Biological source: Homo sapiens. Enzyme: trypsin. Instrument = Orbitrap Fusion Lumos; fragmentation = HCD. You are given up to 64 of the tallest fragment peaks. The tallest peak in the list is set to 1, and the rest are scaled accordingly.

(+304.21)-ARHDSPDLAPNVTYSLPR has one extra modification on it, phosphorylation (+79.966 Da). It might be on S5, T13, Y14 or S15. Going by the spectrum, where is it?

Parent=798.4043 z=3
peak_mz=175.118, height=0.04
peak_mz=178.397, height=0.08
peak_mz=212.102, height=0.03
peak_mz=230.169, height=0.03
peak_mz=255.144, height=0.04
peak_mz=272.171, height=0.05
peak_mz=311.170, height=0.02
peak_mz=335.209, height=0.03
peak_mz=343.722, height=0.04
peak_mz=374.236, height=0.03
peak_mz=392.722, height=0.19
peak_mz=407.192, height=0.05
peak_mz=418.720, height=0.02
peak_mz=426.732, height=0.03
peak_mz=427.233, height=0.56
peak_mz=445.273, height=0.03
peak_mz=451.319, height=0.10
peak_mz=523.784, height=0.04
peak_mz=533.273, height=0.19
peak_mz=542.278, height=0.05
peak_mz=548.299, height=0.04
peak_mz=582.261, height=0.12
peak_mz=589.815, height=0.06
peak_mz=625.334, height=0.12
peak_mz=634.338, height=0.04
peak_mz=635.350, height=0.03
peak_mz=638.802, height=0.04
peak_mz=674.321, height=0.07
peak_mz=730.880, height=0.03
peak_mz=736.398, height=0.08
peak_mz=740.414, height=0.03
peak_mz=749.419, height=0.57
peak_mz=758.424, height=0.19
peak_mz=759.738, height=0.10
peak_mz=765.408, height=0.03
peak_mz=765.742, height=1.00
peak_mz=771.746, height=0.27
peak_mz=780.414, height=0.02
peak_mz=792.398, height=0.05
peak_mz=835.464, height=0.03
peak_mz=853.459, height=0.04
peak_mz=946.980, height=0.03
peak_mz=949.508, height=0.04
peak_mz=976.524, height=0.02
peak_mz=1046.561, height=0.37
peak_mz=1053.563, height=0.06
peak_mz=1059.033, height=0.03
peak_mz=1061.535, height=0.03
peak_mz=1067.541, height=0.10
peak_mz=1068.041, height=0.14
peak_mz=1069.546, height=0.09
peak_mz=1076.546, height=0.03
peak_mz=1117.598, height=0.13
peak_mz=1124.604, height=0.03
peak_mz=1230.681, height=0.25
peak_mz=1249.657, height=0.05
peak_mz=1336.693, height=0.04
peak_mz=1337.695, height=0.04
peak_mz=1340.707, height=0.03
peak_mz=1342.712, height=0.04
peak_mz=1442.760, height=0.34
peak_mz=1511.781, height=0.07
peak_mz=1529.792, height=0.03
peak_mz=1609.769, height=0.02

ion(s): y9+ at 1046.561, y11+ at 1230.681 and y13+ at 1442.760 | fits: S5 | does not fit: T13. When tested against y9+ at 1046.561, y11+ at 1230.681 and y13+ at 1442.760, the placement at S5 holds and the placement at Y14 does not. Fits S5, not S15: y9+ at 1046.561, y11+ at 1230.681 and y13+ at 1442.760. The modification is located at S5, i.e. (+304.21)-ARHDS(+79.97)PDLAPNVTYSLPR.

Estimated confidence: 99%
What each peak is: {"y1+ +R": 175.118, "y2+ +P": 272.171, "y5+ +YSL": 635.350, "y6+ +T": 736.398, "y7+ +V": 835.464, "y8+ +N": 949.508, "y9+ +P": 1046.561, "y9++": 523.784, "y10+ +A": 1117.598, "y11+ +L": 1230.681, "y13+ +PD": 1442.760, "y14+ +S(+79.97)": 1609.769, "b3++ +(+304.21)-ARH": 335.209, "b4++ +D": 392.722, "b7++ +S(+79.97)PD": 582.261, "b8++ +L": 638.802, "b9++ +A": 674.321, "y2-NH3+": 255.144, "y14-H3PO4+": 1511.781, "b5-H3PO4+": 853.459, "b5-H3PO4++": 427.233, "b7-H3PO4++": 533.273, "b8-H3PO4++": 589.815, "b9-H3PO4+": 1249.657, "b9-H3PO4++": 625.334, "b11-H3PO4++": 730.880, "b12-H3PO4++": 780.414, "precursor-H3PO4+++": 765.742, "precursor-H2O+++": 792.398, "int(PN)": 212.102, "int(PNV)": 311.170}